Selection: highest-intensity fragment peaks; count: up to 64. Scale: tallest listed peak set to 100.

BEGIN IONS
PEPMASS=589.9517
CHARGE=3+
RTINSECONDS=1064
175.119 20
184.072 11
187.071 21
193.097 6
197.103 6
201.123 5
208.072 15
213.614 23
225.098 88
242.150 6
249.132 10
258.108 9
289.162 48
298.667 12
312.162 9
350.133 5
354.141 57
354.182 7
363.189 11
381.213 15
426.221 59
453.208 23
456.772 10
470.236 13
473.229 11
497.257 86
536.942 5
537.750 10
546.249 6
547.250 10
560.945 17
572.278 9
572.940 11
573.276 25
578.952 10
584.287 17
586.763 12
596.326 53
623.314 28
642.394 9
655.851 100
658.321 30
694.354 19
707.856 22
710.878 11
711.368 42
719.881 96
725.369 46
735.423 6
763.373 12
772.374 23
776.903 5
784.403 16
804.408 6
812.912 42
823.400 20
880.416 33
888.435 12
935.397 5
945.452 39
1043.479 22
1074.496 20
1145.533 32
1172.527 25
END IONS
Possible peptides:
* SHEVK(+42.01)AEGYEVAHGGR | 99%
Mods: acetylation on K5
Molecular formula: C75H114N24O26
Calculated monoisotopic mass: 1766.8336 Da
Precursor mass error: -0.2 ppm
Matched intensity: 66%
Bonds covered: 14 of 15
Source protein: Serine/threonine-protein phosphatase 5 (PPP5C, P53041)
Location: 426-441
Neutral mass: 1766.833 Da
Fragment annotation: 175.119 (y1+); 289.162 (y3+); 426.221 (y4+); 213.614 (y4++); 497.257 (y5+); 249.132 (y5++); 596.326 (y6+); 298.667 (y6++); 725.369 (y7+); 363.189 (y7++); 888.435 (y8+); 945.452 (y9+); 473.229 (y9++); 1074.496 (y10+); 537.750 (y10++); 1145.533 (y11+); 658.321 (y12++); 707.856 (y13++); 772.374 (y14++); 560.945 (y15+++); 225.098 (b2+); 354.141 (b3+); 453.208 (b4+); 623.314 (b5+); 312.162 (b5++); 694.354 (b6+); 823.400 (b7+); 880.416 (b8+); 1043.479 (b9+); 1172.527 (b10+); 586.763 (b10++); 354.182 (y7-H2O++); 763.373 (y14-H2O++); 197.103 (a2+); 187.071 (int(EG)); 242.150 (int(K(+42.01)A)); 258.108 (int(AEG)); 350.133 (int(EGY))

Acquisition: Species: Homo sapiens. A COFRADIC protocol is applied to enrich ubiquitinated peptides from a native human Jurkat cell lysate and map endogenous ubiquitination sites without tagged ubiquitin or remnant antibodies. A single lysate was processed and its COFRADIC fractions were analysed separately by LC-MS/MS. Sample details: run type: fraction series; strain: Jurkat; material: cell lysate; extract: ubiquitinated peptides (COFRADIC enrichment); method: Q Exactive. The peptides result from digestion with trypsin. Precursors were fragmented using HCD.